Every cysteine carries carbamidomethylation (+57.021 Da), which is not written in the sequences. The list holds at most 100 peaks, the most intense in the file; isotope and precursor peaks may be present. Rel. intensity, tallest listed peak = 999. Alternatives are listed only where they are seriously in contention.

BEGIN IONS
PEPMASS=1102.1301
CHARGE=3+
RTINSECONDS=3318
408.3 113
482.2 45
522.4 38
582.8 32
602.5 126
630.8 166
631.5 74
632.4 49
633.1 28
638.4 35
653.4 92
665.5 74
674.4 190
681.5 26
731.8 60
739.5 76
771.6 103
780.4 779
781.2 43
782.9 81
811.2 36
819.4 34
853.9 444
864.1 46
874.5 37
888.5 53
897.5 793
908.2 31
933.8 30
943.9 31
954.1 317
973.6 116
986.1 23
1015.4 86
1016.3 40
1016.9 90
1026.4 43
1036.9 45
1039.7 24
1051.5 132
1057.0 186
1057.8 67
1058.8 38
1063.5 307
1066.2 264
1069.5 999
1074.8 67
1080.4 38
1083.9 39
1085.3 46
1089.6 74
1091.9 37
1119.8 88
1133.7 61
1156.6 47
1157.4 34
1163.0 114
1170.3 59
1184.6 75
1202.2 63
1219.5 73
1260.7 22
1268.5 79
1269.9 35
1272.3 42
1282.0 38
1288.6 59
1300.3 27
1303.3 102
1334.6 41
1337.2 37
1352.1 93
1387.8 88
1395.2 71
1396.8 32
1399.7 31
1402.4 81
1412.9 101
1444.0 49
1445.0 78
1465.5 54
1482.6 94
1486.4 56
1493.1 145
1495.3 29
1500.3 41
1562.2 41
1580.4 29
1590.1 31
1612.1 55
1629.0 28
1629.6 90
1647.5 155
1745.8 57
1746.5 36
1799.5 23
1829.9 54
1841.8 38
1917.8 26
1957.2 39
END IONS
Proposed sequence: GGEATWS[Phospho]GS[Phospho]EFEISFPDSPGAQAQADHLPR
How sure: 0.95
Modifications: phosphorylation on S7 and phosphorylation on S9
Molecular formula: C137H200N38O54P2
Monoisotopic mass: 3303.3547 Da
Precursor mass error: +4.2 ppm
Measured neutral mass: 3303.368 Da
Fragment annotation:
522.4  y4
602.5  b6
674.4  y13++
771.6  y21+++ or y15-H2O++
780.4  y15++
819.4  y7-NH3
853.9  y16++
897.5  y17++
954.1  y18++
1015.4  y27-H2O+++
1069.5  precursor-H3PO4+++
1089.6  y10-NH3
1156.6  y21++
1260.7  y12
1268.5  y23++
1303.3  y24-H3PO4++
1334.6  b25++
1352.1  y24++
1482.6  y27-H3PO4++
1580.4  b14-H2O
1647.5  b15-H3PO4
1745.8  b15

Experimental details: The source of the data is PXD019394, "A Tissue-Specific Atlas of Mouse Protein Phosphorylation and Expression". Source organism: Mus musculus. Conditions of this sample: run type: fraction series; material: testis; extract: phosphopeptides, SCX-IMAC enrichment; fraction: 5. Peptides were produced with trypsin as the protease. Acquisition: CID on LTQ Orbitrap. MS2 resolution: low (0.5 m/z tolerance).